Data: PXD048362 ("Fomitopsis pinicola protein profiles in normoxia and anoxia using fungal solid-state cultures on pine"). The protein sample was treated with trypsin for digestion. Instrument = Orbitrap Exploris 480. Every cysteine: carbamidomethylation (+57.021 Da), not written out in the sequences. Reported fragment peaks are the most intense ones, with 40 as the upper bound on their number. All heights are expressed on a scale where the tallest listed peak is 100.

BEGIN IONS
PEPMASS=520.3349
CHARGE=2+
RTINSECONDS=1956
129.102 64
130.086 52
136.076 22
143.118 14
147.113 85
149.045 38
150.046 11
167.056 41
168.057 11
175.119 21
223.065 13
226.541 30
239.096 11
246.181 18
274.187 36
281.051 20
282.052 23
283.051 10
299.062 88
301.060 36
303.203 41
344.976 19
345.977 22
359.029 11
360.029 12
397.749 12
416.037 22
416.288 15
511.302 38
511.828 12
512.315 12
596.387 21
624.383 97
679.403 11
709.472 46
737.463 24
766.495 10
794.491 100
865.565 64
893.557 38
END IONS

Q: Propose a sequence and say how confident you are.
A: RGSPLLIGVK
Estimated probability: 0.99

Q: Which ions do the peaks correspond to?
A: 147.113 -> y1; 246.181 -> y2; 303.203 -> y3; 416.288 -> y4; 511.302 -> b5; 624.383 -> b6; 737.463 -> b7; 794.491 -> b8; 397.749 -> b8^2; 893.557 -> b9; 129.102 -> y1-H2O; 130.086 -> y1-NH3; 596.387 -> a6; 709.472 -> a7; 766.495 -> a8; 865.565 -> a9; 511.828 -> prec-NH3^2